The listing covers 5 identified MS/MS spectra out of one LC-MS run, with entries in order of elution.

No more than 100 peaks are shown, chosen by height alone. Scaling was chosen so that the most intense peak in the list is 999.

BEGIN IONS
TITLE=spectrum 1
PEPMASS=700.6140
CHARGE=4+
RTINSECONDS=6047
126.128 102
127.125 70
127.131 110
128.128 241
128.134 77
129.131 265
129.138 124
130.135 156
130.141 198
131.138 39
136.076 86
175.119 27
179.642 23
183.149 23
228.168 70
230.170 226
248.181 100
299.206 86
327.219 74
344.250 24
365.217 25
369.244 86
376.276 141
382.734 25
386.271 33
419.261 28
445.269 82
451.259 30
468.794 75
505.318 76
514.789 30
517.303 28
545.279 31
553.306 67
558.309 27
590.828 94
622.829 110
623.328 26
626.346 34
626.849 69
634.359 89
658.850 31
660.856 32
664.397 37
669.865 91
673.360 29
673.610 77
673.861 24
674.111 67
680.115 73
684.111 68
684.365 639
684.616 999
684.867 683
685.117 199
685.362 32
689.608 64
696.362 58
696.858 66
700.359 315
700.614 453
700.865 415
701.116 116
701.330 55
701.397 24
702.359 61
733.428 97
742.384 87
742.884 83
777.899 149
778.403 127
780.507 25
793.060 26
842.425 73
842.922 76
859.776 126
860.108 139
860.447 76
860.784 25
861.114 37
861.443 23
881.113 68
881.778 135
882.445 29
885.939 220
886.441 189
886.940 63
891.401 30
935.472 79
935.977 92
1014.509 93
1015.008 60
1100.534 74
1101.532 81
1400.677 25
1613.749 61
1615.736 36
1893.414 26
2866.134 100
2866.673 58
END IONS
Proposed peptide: [+229.1629]-RPPTM[+15.9949]TVSEASYQSERVEEK[+229.1629] via the M+1 peak (probable, 95%)
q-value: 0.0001
Peak labels:
376.276  y1
505.318  y2
634.359  y3
733.428  y4
445.269  y5^2
553.306  y7^2
742.384  y10^2
777.899  y11^2
842.425  y12^2
885.939  y13^2
935.472  y14^2
386.271  b1
514.789  b7^2
558.309  b8^2
622.829  b9^2
1101.532  y17-NH3^2
664.397  b4-NH3
684.365  parent-CH4SO^4
136.076  Y immonium
230.170  whole tag
126.128  tag reporter
127.125  tag reporter
127.131  tag reporter
128.128  tag reporter
128.134  tag reporter
129.131  tag reporter
129.138  tag reporter
130.135  tag reporter
130.141  tag reporter
131.138  tag reporter
623.328  b9^2 M+1
684.616  parent-CH4SO^4 M+1
684.867  parent-CH4SO^4 M+2
685.117  parent-CH4SO^4 M+3
742.884  y10^2 M+1
778.403  y11^2 M+1
842.922  y12^2 M+1
886.441  y13^2 M+1
886.940  y13^2 M+2
935.977  y14^2 M+1

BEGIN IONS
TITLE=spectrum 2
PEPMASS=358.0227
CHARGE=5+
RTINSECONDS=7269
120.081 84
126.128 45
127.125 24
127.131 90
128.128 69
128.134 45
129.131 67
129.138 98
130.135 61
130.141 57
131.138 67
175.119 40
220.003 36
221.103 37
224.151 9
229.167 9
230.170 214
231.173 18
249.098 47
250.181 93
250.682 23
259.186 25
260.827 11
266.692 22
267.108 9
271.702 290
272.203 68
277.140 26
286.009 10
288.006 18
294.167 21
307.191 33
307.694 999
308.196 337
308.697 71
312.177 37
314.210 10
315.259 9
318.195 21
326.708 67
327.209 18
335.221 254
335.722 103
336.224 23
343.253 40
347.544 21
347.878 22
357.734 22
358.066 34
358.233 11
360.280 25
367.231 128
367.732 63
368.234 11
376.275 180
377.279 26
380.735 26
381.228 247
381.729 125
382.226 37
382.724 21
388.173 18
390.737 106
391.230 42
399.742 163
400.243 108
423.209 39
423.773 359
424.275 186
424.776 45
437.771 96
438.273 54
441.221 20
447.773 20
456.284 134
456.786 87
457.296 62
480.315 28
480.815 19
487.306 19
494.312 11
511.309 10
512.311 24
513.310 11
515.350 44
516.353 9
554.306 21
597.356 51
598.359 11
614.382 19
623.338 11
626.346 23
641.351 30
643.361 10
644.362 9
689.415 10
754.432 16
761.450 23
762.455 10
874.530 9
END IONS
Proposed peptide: [+229.1629]-LRDFLLEHRK[+229.1629] via the M+1 peak (confident, 99%)
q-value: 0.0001
Peak labels:
376.275  y1
266.692  y2^2
335.221  y3^2
399.742  y4^2
456.284  y5^2
343.253  b1
250.181  b2^2
614.382  b3
307.694  b3^2
761.450  b4
381.228  b4^2
874.530  b5
437.771  b5^2
494.312  b6^2
515.350  y2-NH3
326.708  y3-NH3^2
390.737  y4-H2O^2
391.230  y4-NH3^2
447.773  y5-NH3^2
597.356  b3-NH3
315.259  a1
249.098  int. EH-H2O
267.108  int. EH
294.167  int. HR
423.209  int. EHR
120.081  F immonium
230.170  whole tag
126.128  tag reporter
127.125  tag reporter
127.131  tag reporter
128.128  tag reporter
128.134  tag reporter
129.131  tag reporter
129.138  tag reporter
130.135  tag reporter
130.141  tag reporter
131.138  tag reporter
231.173  whole tag M+1
250.682  b2^2 M+1
308.196  b3^2 M+1
308.697  b3^2 M+2
327.209  y3-NH3^2 M+1
335.722  y3^2 M+1
336.224  y3^2 M+2
377.279  y1 M+1
381.729  b4^2 M+1
400.243  y4^2 M+1
438.273  b5^2 M+1
456.786  y5^2 M+1
516.353  y2-NH3 M+1
598.359  b3-NH3 M+1
762.455  b4 M+1

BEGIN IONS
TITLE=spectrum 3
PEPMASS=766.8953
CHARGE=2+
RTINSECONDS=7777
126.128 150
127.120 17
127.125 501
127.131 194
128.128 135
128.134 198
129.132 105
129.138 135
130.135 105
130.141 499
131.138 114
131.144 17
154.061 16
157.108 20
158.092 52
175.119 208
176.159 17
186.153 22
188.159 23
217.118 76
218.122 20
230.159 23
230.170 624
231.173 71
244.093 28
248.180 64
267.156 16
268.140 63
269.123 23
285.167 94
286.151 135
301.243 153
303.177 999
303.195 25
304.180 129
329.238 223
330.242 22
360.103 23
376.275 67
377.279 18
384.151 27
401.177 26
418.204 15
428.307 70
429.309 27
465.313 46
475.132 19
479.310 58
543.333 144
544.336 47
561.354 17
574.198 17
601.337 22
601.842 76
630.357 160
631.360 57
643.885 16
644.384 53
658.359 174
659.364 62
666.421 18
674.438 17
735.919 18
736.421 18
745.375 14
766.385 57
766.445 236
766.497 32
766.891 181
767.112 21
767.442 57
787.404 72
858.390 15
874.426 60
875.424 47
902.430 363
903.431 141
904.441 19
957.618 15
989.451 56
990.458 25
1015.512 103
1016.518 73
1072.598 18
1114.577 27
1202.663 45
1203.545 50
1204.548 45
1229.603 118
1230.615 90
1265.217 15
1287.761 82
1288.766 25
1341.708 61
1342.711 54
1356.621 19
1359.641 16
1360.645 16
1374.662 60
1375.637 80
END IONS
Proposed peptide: [+229.1629]-VVDDEDLVDQR via the M+1 peak (confident, 99%)
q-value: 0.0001
Peak labels:
175.119  y1
303.177  y2
418.204  y3
630.357  y5
874.426  y7
989.451  y8
1203.545  y10
329.238  b1
428.307  b2
543.333  b3
658.359  b4
787.404  b5
902.430  b6
1015.512  b7
1114.577  b8
1229.603  b9
157.108  y1-H2O
158.092  y1-NH3
285.167  y2-H2O
286.151  y2-NH3
401.177  y3-NH3
301.243  a1
244.093  int. DQ
360.103  int. DDE
475.132  int. DDED
230.170  whole tag
126.128  tag reporter
127.120  tag reporter
127.125  tag reporter
127.131  tag reporter
128.128  tag reporter
128.134  tag reporter
129.132  tag reporter
129.138  tag reporter
130.135  tag reporter
130.141  tag reporter
131.138  tag reporter
131.144  tag reporter
231.173  whole tag M+1
304.180  y2 M+1
330.242  b1 M+1
429.309  b2 M+1
544.336  b3 M+1
631.360  y5 M+1
659.364  b4 M+1
875.424  y7 M+1
903.431  b6 M+1
904.441  b6 M+2
990.458  y8 M+1
1016.518  b7 M+1
1204.548  y10 M+1
1230.615  b9 M+1

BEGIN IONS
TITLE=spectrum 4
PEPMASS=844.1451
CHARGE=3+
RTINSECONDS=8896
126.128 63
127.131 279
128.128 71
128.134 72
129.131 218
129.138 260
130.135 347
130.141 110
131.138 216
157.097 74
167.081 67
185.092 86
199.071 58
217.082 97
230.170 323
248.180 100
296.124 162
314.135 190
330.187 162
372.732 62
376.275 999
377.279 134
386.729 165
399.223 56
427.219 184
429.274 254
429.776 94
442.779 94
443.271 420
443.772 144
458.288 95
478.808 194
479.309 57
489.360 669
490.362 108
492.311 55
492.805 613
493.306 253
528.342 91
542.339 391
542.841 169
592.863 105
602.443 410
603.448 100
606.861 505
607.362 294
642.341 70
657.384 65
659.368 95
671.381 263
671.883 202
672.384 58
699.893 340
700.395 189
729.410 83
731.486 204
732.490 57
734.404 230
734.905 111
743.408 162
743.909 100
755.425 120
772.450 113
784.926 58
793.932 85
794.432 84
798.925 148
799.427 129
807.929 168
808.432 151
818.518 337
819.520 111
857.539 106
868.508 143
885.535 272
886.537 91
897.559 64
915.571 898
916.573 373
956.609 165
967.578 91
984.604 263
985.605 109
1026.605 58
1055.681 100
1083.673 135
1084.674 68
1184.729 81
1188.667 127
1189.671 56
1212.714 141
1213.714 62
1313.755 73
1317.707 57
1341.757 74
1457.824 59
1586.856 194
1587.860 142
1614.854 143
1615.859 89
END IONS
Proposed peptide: [+229.1629]-GRSELIVVEEGSEPSELIK[+229.1629] via the M+1 peak (confident, 99%)
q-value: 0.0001
Peak labels:
376.275  y1
489.360  y2
602.443  y3
731.486  y4
818.518  y5
915.571  y6
458.288  y6^2
1188.667  y9
1317.707  y10
659.368  b4
330.187  b4^2
772.450  b5
386.729  b5^2
885.535  b6
443.271  b6^2
984.604  b7
492.805  b7^2
1083.673  b8
542.339  b8^2
1212.714  b9
606.861  b9^2
1341.757  b10
671.381  b10^2
699.893  b11^2
743.408  b12^2
1614.854  b13
807.929  b13^2
897.559  y6-H2O
1026.605  y7-H2O
642.341  b4-NH3
755.425  b5-NH3
868.508  b6-NH3
967.578  b7-NH3
734.404  b12-H2O^2
798.925  b13-H2O^2
857.539  a6
956.609  a7
1055.681  a8
1313.755  a10
1586.856  a13
157.097  int. PS-CO
167.081  int. PS-H2O
185.092  int. PS
199.071  int. SE-H2O
217.082  int. SE
296.124  int. SEP-H2O
314.135  int. SEP
427.219  int. PSEL
230.170  whole tag
126.128  tag reporter
127.131  tag reporter
128.128  tag reporter
128.134  tag reporter
129.131  tag reporter
129.138  tag reporter
130.135  tag reporter
130.141  tag reporter
131.138  tag reporter
377.279  y1 M+1
443.772  b6^2 M+1
490.362  y2 M+1
493.306  b7^2 M+1
542.841  b8^2 M+1
603.448  y3 M+1
607.362  b9^2 M+1
671.883  b10^2 M+1
672.384  b10^2 M+2
700.395  b11^2 M+1
732.490  y4 M+1
734.905  b12-H2O^2 M+1
743.909  b12^2 M+1
799.427  b13-H2O^2 M+1
808.432  b13^2 M+1
819.520  y5 M+1
886.537  b6 M+1
916.573  y6 M+1
985.605  b7 M+1
1084.674  b8 M+1
1189.671  y9 M+1
1213.714  b9 M+1
1587.860  a13 M+1
1615.859  b13 M+1

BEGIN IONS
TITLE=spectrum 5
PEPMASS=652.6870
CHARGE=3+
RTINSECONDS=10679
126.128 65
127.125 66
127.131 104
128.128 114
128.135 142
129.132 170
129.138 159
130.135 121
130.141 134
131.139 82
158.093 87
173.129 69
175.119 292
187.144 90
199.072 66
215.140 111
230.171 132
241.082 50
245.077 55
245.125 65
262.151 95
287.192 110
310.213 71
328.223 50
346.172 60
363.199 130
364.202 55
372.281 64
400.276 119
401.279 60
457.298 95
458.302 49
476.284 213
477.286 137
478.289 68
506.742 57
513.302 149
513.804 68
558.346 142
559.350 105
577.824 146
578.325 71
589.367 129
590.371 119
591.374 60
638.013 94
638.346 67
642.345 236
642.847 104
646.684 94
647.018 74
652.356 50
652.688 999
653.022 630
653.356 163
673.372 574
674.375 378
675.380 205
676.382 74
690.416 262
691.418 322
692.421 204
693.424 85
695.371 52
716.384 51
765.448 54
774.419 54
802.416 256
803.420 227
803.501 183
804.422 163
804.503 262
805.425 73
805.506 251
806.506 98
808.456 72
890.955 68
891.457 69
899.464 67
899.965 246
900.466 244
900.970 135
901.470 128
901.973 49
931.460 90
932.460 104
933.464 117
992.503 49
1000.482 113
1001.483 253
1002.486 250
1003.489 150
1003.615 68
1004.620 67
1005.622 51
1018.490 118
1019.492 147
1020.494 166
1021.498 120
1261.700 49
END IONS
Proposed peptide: [+229.1629]-GLGTDEESILTLLTSR + a sodium ion in place of a proton (+21.982 Da) (site open) (probable, 90%)
Peak labels:
175.119  y1
262.151  y2
363.199  y3
476.284  y4
589.367  y5
690.416  y6
803.501  y7
1003.615  y9
577.824  y10^2
642.345  y11^2
287.192  b1
400.276  b2
457.298  b3
558.346  b4
673.372  b5
802.416  b6
158.093  y1-NH3
245.125  y2-NH3
346.172  y3-NH3
372.281  a2
774.419  a6
646.684  parent-H2O^3
652.688  parent^3
187.144  int. LT-CO
215.140  int. LT
245.077  int. DE
310.213  int. ILT-H2O
328.223  int. ILT
230.171  whole tag
126.128  tag reporter
127.125  tag reporter
127.131  tag reporter
128.128  tag reporter
128.135  tag reporter
129.132  tag reporter
129.138  tag reporter
130.135  tag reporter
130.141  tag reporter
131.139  tag reporter
364.202  y3 M+1
401.279  b2 M+1
458.302  b3 M+1
477.286  y4 M+1
478.289  y4 M+2
559.350  b4 M+1
578.325  y10^2 M+1
642.847  y11^2 M+1
647.018  parent-H2O^3 M+1
653.022  parent^3 M+1
653.356  parent^3 M+2
674.375  b5 M+1
675.380  b5 M+2
676.382  b5 M+3
803.420  b6 M+1
804.422  b6 M+2
805.425  b6 M+3
1004.620  y9 M+1
1005.622  y9 M+2

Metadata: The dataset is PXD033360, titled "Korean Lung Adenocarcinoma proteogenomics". The material is from Homo sapiens. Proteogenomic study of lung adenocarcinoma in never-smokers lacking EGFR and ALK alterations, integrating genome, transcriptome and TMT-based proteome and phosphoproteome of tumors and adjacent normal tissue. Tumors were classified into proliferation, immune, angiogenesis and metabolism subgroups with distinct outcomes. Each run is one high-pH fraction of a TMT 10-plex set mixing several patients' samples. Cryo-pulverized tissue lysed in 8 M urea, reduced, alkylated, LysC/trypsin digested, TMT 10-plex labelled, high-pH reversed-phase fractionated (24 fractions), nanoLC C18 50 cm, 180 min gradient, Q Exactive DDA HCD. Conditions of this sample: material: lung tissue; clinical group: never-smoker lung adenocarcinoma without EGFR or ALK alteration; extract: tryptic peptides, high-pH reversed-phase fraction, global proteome; fraction: 22. Protein cleavage by trypsin. The instrument in this experiment was Q Exactive; ions were fragmented by HCD.